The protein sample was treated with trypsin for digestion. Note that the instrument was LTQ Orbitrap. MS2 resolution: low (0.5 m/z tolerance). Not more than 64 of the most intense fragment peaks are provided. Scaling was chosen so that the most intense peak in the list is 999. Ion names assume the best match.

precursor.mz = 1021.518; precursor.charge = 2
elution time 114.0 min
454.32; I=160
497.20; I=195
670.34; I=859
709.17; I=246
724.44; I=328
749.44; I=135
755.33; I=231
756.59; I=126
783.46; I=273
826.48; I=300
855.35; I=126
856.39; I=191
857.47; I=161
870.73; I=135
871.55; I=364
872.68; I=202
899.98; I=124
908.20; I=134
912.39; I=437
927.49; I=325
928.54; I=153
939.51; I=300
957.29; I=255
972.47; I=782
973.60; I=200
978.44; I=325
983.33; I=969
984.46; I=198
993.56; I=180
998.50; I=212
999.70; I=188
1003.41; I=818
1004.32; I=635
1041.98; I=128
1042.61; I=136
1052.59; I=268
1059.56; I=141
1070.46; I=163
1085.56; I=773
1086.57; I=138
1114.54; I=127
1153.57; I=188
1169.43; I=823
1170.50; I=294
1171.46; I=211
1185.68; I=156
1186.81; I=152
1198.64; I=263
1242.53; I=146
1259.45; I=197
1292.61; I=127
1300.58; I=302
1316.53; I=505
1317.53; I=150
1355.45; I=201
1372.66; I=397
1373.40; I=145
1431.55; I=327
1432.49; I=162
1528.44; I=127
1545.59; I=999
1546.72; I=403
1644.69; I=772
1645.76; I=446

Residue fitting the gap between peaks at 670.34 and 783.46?
The residue matching the gap of 113.12 is leucine or isoleucine (L/I), residue mass 113.08.

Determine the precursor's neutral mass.
Take the m/z, subtract 1.00728, multiply what remains by 2, and you get 2041.021 Da.

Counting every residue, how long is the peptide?
It has 18 residues.

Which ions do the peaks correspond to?
497.20 is b5, 670.34 is y6, 709.17 is b7-NH3, 783.46 is y7, 855.35 is b8-H2O, 856.39 is b8-NH3, 912.39 is y8, 983.33 is y9, 984.46 is y9 iso1, 1059.56 is b9, 1169.43 is y10, 1170.50 is y10 iso1, 1242.53 is b11-NH3, 1259.45 is b11, 1316.53 is y11, 1317.53 is y11 iso1, 1372.66 is b12, 1431.55 is y12, 1432.49 is y12 iso1, 1545.59 is y13, 1546.72 is y13 iso1, 1644.69 is y14, 1645.76 is y14 iso1

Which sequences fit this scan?
LNAVVNDFWAEISESVDK[Label:13C(6)]
Certainty: 99%

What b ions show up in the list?
b5, b9, b11 and b12.

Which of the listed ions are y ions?
y6, y7, y8, y9, y10, y11, y12, y13 and y14.

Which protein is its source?
26S proteasome non-ATPase regulatory subunit 1 (Psmd1, Q3TXS7), residues 27 to 44.